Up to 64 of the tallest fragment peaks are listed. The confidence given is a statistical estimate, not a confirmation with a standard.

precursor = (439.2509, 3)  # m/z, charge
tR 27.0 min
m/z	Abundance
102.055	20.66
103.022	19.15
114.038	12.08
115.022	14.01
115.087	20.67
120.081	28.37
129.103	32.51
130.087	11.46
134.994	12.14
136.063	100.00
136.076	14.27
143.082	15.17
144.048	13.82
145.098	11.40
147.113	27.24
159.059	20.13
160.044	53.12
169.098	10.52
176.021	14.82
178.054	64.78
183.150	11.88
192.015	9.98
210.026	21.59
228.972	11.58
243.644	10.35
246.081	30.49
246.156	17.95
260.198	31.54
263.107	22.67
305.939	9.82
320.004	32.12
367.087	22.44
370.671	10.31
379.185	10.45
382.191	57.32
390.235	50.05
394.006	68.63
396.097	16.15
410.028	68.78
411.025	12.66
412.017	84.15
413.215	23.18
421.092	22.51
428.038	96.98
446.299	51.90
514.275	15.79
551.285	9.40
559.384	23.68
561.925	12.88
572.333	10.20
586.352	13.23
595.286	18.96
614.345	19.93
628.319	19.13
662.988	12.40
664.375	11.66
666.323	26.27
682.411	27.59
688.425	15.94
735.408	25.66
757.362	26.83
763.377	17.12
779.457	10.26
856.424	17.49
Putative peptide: TARNANELSVLK
Conf.: almost certain
PTMs: none | Monoisotopic mass: 1314.7256 Da | Explained intensity: 19% | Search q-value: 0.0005 | Protein: Epidermal growth factor receptor kinase substrate 8-like protein 2 (EPS8L2, Q9H6S3) | Protein's organism: Homo sapiens | Residues whose order the peaks leave open: T1-A2, R3-A5, S9-V10
Assignments:
- 147.113: y1
- 260.198: y2
- 446.299: y4
- 559.384: y5
- 688.425: y6
- 572.333: y10++
- 514.275: b5
- 628.319: b6
- 757.362: b7
- 379.185: b7++
- 129.103: y1-H2O
- 130.087: y1-NH3
- 370.671: b7-NH3++
- 145.098: a2
- 102.055: Imm-E

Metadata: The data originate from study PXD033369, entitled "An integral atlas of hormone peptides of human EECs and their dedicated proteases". Taxon: Homo sapiens. Sample details: genotype: PCSK2 knockout. Protease used: trypsin. MS/MS acquired on Orbitrap Exploris 480.